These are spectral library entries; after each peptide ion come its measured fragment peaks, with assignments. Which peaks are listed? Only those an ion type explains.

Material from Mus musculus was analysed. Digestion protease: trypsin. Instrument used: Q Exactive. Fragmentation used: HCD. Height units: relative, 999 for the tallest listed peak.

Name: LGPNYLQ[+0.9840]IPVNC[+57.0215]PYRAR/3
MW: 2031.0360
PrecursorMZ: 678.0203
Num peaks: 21
171.11 59 b_2
175.12 92 y_1
197.13 158 PV internal
212.10 259 PN internal
269.13 73 GPN internal
310.21 68 IPV internal
365.18 59 b_4-NH3
375.17 136 PNY internal
528.24 76 b_5-NH3
545.27 101 b_5
558.28 77 y_9-NH3++
566.79 524 y_9++
621.32 253 y_15+++
623.33 436 y_10++
687.85 870 y_11++
744.39 999 y_12++
825.93 619 y_13++
874.44 61 y_14-NH3++
882.95 435 y_14++
931.48 93 y_15++
959.98 162 y_16++
Confidence in the match: 0.99

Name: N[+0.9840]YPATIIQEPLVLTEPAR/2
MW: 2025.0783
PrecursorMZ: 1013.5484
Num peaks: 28
141.10 192 PA-CO internal
169.10 101 PA internal
175.12 163 y_1
197.13 189 TI-H2O internal
215.14 80 TI internal
227.10 105 EP internal
242.15 194 IQ internal
252.13 263 PAT-H2O internal
270.15 94 PAT internal
343.21 202 y_3
383.23 112 PATI internal
530.23 262 b_5-H2O
548.23 90 b_5
573.30 204 y_5
624.37 112 PATIIQ internal
643.31 371 b_6-H2O
661.32 84 b_6
686.38 295 y_6
865.50 78 y_16-H2O++
874.50 97 y_16++
875.00 197 y_16++ iso1
995.59 869 y_9
1124.64 523 y_10
1235.66 90 y_11-NH3
1252.70 827 y_11
1365.79 999 y_12
1478.86 213 y_13
1579.90 109 y_14
Confidence in the match: 0.95

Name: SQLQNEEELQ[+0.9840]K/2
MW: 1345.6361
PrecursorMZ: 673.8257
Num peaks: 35
101.07 27 imm(Q)
102.06 12 imm(E)
129.10 61 y_1-H2O
130.09 34 y_1-NH3
147.11 92 y_1
188.10 48 a_2
198.09 32 b_2-H2O
199.07 95 b_2-NH3
216.10 999 b_2
242.15 76 QL internal
243.11 12 QN internal
258.15 49 y_2-H2O
276.16 57 y_2
311.17 17 b_3-H2O
329.18 132 b_3
373.14 12 NEE internal
389.24 93 y_3
457.24 14 b_4
500.27 11 y_4-H2O
500.73 25 y_8-H2O++
518.28 62 y_4
557.77 17 y_9-NH3++
566.28 41 y_9++
621.31 33 y_10-H2O++
621.80 16 y_10-NH3++
647.33 100 y_5
776.37 113 y_6
873.38 32 y_7-NH3
890.41 368 y_7
1000.46 86 y_8-H2O
1001.45 168 y_8-NH3
1018.47 257 y_8
1114.53 13 y_9-NH3
1131.55 442 y_9
1242.59 12 y_10-NH3
Confidence in the match: 0.99